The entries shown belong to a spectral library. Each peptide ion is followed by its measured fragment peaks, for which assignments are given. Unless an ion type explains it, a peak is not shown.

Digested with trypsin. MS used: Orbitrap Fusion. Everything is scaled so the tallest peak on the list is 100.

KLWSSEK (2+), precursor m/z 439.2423
101.107 5 a1
102.055 5 Imm-E
129.102 100 y1-H2O
130.086 13 y1-NH3
147.112 20 y1
159.091 4 Imm-W
189.086 2 internal-SE-CO
217.081 3 internal-SE
224.175 6 b2-H2O
225.159 8 b2-NH3
242.186 7 b2
258.144 5 y2-H2O
274.118 2 internal-WS
276.155 7 y2
300.170 4 internal-LW
363.187 15 y3
387.202 3 internal-LWS
428.266 4 b3
430.236 4 parent-H2O(2+)
430.729 49 parent-NH3(2+)
432.208 4 y4-H2O
450.219 28 y4
490.193 5 internal-WSSE
618.287 6 y5-H2O
636.298 84 y5
713.361 3 b6-H2O
731.370 8 b6
749.380 64 y6
Confidence: 99%

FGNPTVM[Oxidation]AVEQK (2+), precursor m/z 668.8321
120.080 53 Imm-F
129.102 48 y1-H2O
130.086 12 y1-NH3
147.112 13 y1
199.108 9 internal-PT
205.097 23 b2
275.171 14 y2
319.140 33 b3
386.202 15 y3-H2O
404.213 16 y3
509.766 100 y9(2+)
566.782 8 y10(2+)
659.827 8 parent-H2O(2+)
721.355 28 y6
756.423 8 y7-CH4SO
820.427 19 y7
921.467 18 y8
954.523 24 y9-CH4SO
1018.521 58 y9
Confidence: 99%

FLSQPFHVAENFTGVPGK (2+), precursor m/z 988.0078
204.133 9 y2
233.164 7 a2
261.159 9 b2
283.176 5 y3-H2O
301.186 100 y3
750.380 6 y14(2+)
788.382 4 b14(2+)
805.910 4 y15-NH3(2+)
857.426 5 b7
857.934 6 y16(2+)
858.435 8 y16(2+) isotope
956.495 9 b8
978.987 7 parent-H2O(2+)
1019.516 9 y10
1027.535 4 b9
1118.584 6 y11
1156.577 4 b10
1255.636 4 y12
1270.610 4 b11
1499.765 12 y14
1575.757 6 b14
1646.825 6 a15
1674.826 28 b15
Confidence: 99%